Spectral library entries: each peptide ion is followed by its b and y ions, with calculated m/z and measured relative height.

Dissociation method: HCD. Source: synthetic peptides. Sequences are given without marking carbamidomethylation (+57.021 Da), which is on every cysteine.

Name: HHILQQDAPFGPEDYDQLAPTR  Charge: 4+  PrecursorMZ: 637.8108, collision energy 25
(175.119, 4) "y1"
(187.113, 16) "y3²⁺"
(222.632, 5) "y4²⁺"
(251.150, 3) "b4²⁺"
(276.167, 3) "y2"
(279.174, 1) "y5²⁺"
(315.180, 1) "b5²⁺"
(343.203, 4) "y6²⁺"
(373.219, 76) "y3"
(379.209, 3) "b6²⁺"
(388.209, 2) "b3"
(400.717, 2) "y7²⁺"
(415.544, 1) "b11³⁺"
(436.722, 15) "b7²⁺"
(444.257, 100) "y4"
(447.895, 1) "b12³⁺"
(472.241, 40) "b8²⁺"
(482.248, 2) "y8²⁺"
(490.909, 2) "b13³⁺"
(501.293, 2) "b4"
(520.767, 13) "b9²⁺"
(529.251, 7) "b14³⁺"
(539.762, 1) "y9²⁺"
(557.341, 46) "y5"
(583.606, 1) "b15³⁺"
(594.301, 17) "b10²⁺"
(621.948, 4) "b16³⁺"
(622.812, 33) "b11²⁺"
(629.352, 10) "b5"
(652.810, 7) "y11²⁺"
(664.634, 2) "b17³⁺"
(671.339, 2) "b12²⁺"
(681.320, 4) "y12²⁺"
(685.399, 19) "y6"
(702.329, 2) "b18³⁺"
(726.008, 4) "b19³⁺"
(735.860, 10) "b13²⁺"
(754.854, 2) "y13²⁺"
(757.410, 3) "b6"
(793.373, 34) "b14²⁺"
(800.426, 21) "y7"
(803.381, 12) "y14²⁺"
(804.392, 4) "y21³⁺"
(872.437, 8) "b7"
(874.905, 9) "b15²⁺"
(932.418, 10) "b16²⁺"
(943.474, 28) "b8"
(963.489, 3) "y8"
(996.448, 25) "b17²⁺"
(1052.990, 4) "b18²⁺"
(1078.516, 2) "y9"
(1088.508, 2) "b19²⁺"
(1187.596, 6) "b10"
(1244.617, 4) "b11"

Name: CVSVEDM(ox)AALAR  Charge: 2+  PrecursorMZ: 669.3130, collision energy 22
(175.119, 7) "y1"
(246.156, 10) "y2"
(260.106, 50) "b2"
(347.138, 17) "b3"
(359.240, 8) "y3"
(430.277, 6) "y4"
(446.207, 5) "b4"
(446.713, 1) "y8²⁺"
(496.247, 1) "y9²⁺"
(501.314, 5) "y5"
(539.763, 5) "y10²⁺"
(575.249, 6) "b5"
(589.298, 2) "y11²⁺"
(648.350, 5) "y6"
(690.276, 2) "b6"
(763.377, 19) "y7"
(837.312, 1) "b7"
(892.419, 43) "y8"
(908.349, 2) "b8"
(979.386, 4) "b9"
(991.488, 20) "y9"
(1078.520, 100) "y10"
(1092.470, 4) "b10"
(1163.507, 3) "b11"
(1177.588, 1) "y11"

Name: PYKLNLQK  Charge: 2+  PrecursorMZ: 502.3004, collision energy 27
(147.113, 5) "y1"
(261.123, 7) "b2"
(275.171, 1) "y2"
(372.242, 2) "y6²⁺"
(388.255, 1) "y3"
(389.218, 2) "b3"
(429.248, 1) "b7²⁺"
(453.774, 4) "y7²⁺"
(502.298, 100) "y4"
(502.302, 100) "b4"
(615.382, 8) "y5"
(729.429, 2) "b6"
(743.477, 18) "y6"
(857.488, 3) "b7"
(906.541, 10) "y7"

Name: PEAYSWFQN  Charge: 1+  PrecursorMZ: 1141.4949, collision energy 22
(461.203, 36) "b4"
(594.267, 37) "y4"
(681.299, 32) "y5"
(734.314, 84) "b6"
(881.383, 81) "b7"
(915.400, 45) "y7"
(1009.441, 100) "b8"

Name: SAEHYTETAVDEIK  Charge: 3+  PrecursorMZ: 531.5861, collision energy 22
(147.113, 4) "y1"
(159.076, 10) "b2"
(260.197, 12) "y2"
(302.171, 17) "y5²⁺"
(337.690, 14) "y6²⁺"
(345.148, 7) "b6²⁺"
(388.213, 28) "y7²⁺"
(389.239, 5) "y3"
(409.669, 23) "b7²⁺"
(425.178, 3) "b4"
(452.735, 1) "y8²⁺"
(460.193, 33) "b8²⁺"
(495.712, 22) "b9²⁺"
(503.259, 1) "y9²⁺"
(504.266, 55) "y4"
(545.246, 5) "b10²⁺"
(588.241, 5) "b5"
(602.759, 2) "b11²⁺"
(603.335, 100) "y5"
(653.320, 2) "y11²⁺"
(667.281, 2) "b12²⁺"
(674.372, 59) "y6"
(689.289, 14) "b6"
(717.841, 19) "y12²⁺"
(753.360, 4) "y13²⁺"
(775.420, 41) "y7"
(818.332, 35) "b7"
(904.462, 6) "y8"
(919.379, 19) "b8"
(990.416, 17) "b9"
(1005.510, 1) "y9"
(1089.485, 1) "b10"
(1168.573, 1) "y10"

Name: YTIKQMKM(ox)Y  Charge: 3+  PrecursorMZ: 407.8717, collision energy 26
(182.081, 22) "y1"
(265.118, 18) "b2"
(329.117, 15) "y2"
(422.706, 32) "y6²⁺"
(447.249, 15) "b7²⁺"
(457.212, 9) "y3"
(479.248, 55) "y7²⁺"
(520.767, 5) "b8²⁺"
(529.772, 100) "y8²⁺"
(588.252, 13) "y4"
(716.311, 18) "y5"
(844.406, 25) "y6"

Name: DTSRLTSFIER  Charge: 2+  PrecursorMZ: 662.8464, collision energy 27
(175.119, 28) "y1"
(217.082, 3) "b2"
(304.162, 3) "y2"
(417.246, 2) "y3"
(460.215, 4) "b4"
(554.809, 3) "y9²⁺"
(564.314, 3) "y4"
(605.333, 100) "y10²⁺"
(651.346, 6) "y5"
(752.394, 11) "y6"
(865.478, 11) "y7"
(908.447, 7) "b8"
(1021.531, 10) "b9"
(1150.574, 18) "b10"

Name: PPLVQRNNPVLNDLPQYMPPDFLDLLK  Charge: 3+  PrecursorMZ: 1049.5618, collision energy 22
(147.113, 6) "y1"
(260.197, 4) "y2"
(308.197, 2) "b3"
(373.281, 6) "y3"
(407.265, 3) "b4"
(460.259, 3) "b8²⁺"
(488.308, 3) "y4"
(529.300, 12) "y9²⁺"
(535.324, 2) "b5"
(558.320, 7) "b10²⁺"
(614.862, 14) "b11²⁺"
(671.883, 7) "b12²⁺"
(729.397, 58) "b13²⁺"
(748.460, 7) "y6"
(785.939, 94) "b14²⁺"
(788.908, 60) "y13²⁺"
(834.465, 4) "b15²⁺"
(845.450, 6) "y14²⁺"
(898.494, 16) "b16²⁺"
(919.511, 6) "b8"
(960.540, 7) "y8"
(980.026, 25) "b17²⁺"
(1045.546, 78) "b18²⁺"
(1057.593, 100) "y9"
(1114.587, 2) "y19²⁺"
(1115.632, 6) "b10"
(1188.633, 15) "y10"
(1200.112, 5) "b21²⁺"
(1228.716, 4) "b11"
(1342.759, 2) "b12"
(1351.697, 8) "y11"
(1457.786, 4) "b13"
(1479.755, 2) "y12"
(1570.870, 18) "b14"
(1576.808, 24) "y13"
(1689.892, 2) "y14"

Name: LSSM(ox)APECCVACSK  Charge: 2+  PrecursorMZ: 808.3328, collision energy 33
(147.113, 4) "y1"
(201.123, 8) "b2"
(234.145, 11) "y2"
(288.155, 4) "b3"
(394.175, 19) "y3"
(435.191, 6) "b4"
(465.213, 26) "y4"
(506.228, 8) "b5"
(555.722, 22) "y9²⁺"
(564.281, 8) "y5"
(591.241, 10) "y10²⁺"
(724.312, 12) "y6"
(884.342, 22) "y7"
(1013.385, 10) "y8"
(1110.438, 100) "y9"
(1181.475, 29) "y10"

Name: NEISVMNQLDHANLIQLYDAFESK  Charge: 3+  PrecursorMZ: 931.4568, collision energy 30
(147.113, 3) "y1"
(234.145, 22) "y2"
(244.093, 100) "b2"
(357.177, 44) "b3"
(363.187, 13) "y3"
(444.209, 4) "b4"
(510.256, 19) "y4"
(581.293, 22) "y5"
(676.817, 3) "b12²⁺"
(696.320, 18) "y6"
(733.838, 4) "b13²⁺"
(790.380, 4) "b14²⁺"
(859.383, 28) "y7"
(882.434, 3) "y15²⁺"
(972.467, 30) "y8"
(1060.026, 10) "y18²⁺"
(1100.526, 28) "y9"
(1125.547, 30) "y19²⁺"
(1175.081, 9) "y20²⁺"
(1213.610, 15) "y10"
(1218.597, 36) "y21²⁺"
(1275.139, 13) "y22²⁺"

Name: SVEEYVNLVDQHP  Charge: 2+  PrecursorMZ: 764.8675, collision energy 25
(116.071, 7) "y1"
(187.108, 52) "b2"
(253.130, 14) "y2"
(316.150, 32) "b3"
(445.193, 44) "b4"
(496.215, 77) "y4"
(542.775, 5) "y9²⁺"
(595.283, 51) "y5"
(607.296, 1) "y10²⁺"
(608.256, 29) "b5"
(671.817, 24) "y11²⁺"
(707.325, 30) "b6"
(707.336, 30) "b12²⁺"
(708.367, 31) "y6"
(821.368, 6) "b7"
(822.410, 100) "y7"
(921.479, 68) "y8"
(934.452, 17) "b8"
(1033.520, 9) "b9"
(1084.542, 48) "y9"
(1213.585, 24) "y10"
(1342.627, 20) "y11"

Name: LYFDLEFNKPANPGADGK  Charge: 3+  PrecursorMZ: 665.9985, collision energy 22
(204.134, 4) "y2"
(272.640, 1) "y6²⁺"
(277.155, 26) "b2"
(319.161, 1) "y3"
(329.661, 1) "y7²⁺"
(413.706, 2) "y9²⁺"
(424.223, 3) "b3"
(447.220, 1) "y5"
(477.754, 2) "y10²⁺"
(534.775, 3) "y11²⁺"
(539.250, 4) "b4"
(544.273, 5) "y6"
(585.795, 1) "b9²⁺"
(608.309, 10) "y12²⁺"
(634.322, 1) "b10²⁺"
(652.334, 2) "b5"
(658.315, 1) "y7"
(669.840, 1) "b11²⁺"
(672.831, 15) "y13²⁺"
(726.862, 1) "b12²⁺"
(729.373, 12) "y14²⁺"
(781.377, 2) "b6"
(786.886, 21) "y15²⁺"
(826.405, 7) "y9"
(860.420, 100) "y16²⁺"
(896.931, 1) "b16²⁺"
(928.445, 1) "b7"
(941.952, 14) "y17²⁺"
(954.500, 1) "y10"
(1042.488, 1) "b8"
(1068.543, 1) "y11"
(1170.583, 1) "b9"
(1215.612, 1) "y12"
(1338.673, 1) "b11"
(1452.716, 1) "b12"

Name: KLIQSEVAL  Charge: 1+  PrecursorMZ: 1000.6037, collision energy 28
(355.270, 8) "b3"
(483.329, 13) "b4"
(570.361, 11) "b5"
(646.341, 8) "y6"
(699.404, 41) "b6"
(759.425, 4) "y7"
(798.472, 100) "b7"
(869.509, 81) "b8"

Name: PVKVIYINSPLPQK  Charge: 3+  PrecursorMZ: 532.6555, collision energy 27
(147.113, 11) "y1"
(197.128, 8) "b2"
(269.192, 2) "b5²⁺"
(275.171, 1) "y2"
(291.684, 23) "y5²⁺"
(325.223, 8) "b3"
(335.200, 13) "y6²⁺"
(350.723, 19) "b6²⁺"
(372.224, 85) "y3"
(407.265, 14) "b7²⁺"
(424.292, 9) "b4"
(464.287, 11) "b8²⁺"
(485.308, 11) "y4"
(507.803, 12) "b9²⁺"
(537.376, 16) "b5"
(582.361, 100) "y5"
(612.871, 2) "b11²⁺"
(669.393, 56) "y6"
(700.439, 58) "b6"
(725.427, 1) "b13²⁺"
(749.953, 4) "y13²⁺"
(783.436, 89) "y7"
(813.523, 19) "b7"
(896.520, 13) "y8"
(927.566, 7) "b8"
(1014.598, 6) "b9"
(1059.583, 2) "y9"